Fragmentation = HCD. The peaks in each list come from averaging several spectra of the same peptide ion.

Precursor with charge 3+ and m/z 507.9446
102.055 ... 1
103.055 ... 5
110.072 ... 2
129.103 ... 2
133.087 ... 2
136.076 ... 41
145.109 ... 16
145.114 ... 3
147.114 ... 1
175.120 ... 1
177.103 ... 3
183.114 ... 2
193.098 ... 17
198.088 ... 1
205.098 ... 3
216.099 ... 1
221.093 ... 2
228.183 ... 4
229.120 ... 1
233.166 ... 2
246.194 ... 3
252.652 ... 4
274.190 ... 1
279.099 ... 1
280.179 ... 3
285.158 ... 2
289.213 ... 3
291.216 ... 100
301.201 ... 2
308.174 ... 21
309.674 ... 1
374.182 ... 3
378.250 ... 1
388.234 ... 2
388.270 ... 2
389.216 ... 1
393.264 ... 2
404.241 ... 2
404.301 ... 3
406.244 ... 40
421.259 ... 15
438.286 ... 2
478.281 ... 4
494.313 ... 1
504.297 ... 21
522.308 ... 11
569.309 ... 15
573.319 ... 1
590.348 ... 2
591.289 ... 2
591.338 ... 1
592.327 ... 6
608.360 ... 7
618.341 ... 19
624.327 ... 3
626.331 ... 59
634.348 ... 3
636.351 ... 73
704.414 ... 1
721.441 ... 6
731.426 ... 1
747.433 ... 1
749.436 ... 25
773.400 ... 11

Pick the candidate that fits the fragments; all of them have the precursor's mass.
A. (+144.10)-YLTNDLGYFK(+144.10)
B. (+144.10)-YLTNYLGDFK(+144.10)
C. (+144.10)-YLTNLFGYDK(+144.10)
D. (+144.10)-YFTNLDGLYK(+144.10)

C fits best. Per candidate, the matched b and y ions number 6 for A, 6 for B, 11 for C and 2 for D.

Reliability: high
Identified fragments: 291.216 y1 +K(+144.10), 406.244 y2 +D, 569.309 y3 +Y, 285.158 y3++, 626.331 y4 +G, 773.400 y5 +F, 308.174 b1 +(+144.10)-Y, 421.259 b2 +L, 522.308 b3 +T, 636.351 b4 +N, 749.436 b5 +L, 274.190 y1-NH3, 388.234 y2-H2O, 389.216 y2-NH3, 504.297 b3-H2O, 618.341 b4-H2O, 731.426 b5-H2O, 280.179 a1, 393.264 a2, 494.313 a3, 608.360 a4, 721.441 a5, 177.103 internal FG-CO, 193.098 internal GY-CO, 198.088 internal TN-H2O, 205.098 internal FG, 216.099 internal TN, 221.093 internal GY, 279.099 internal YD, 136.076 Y immonium, 145.109 intact tag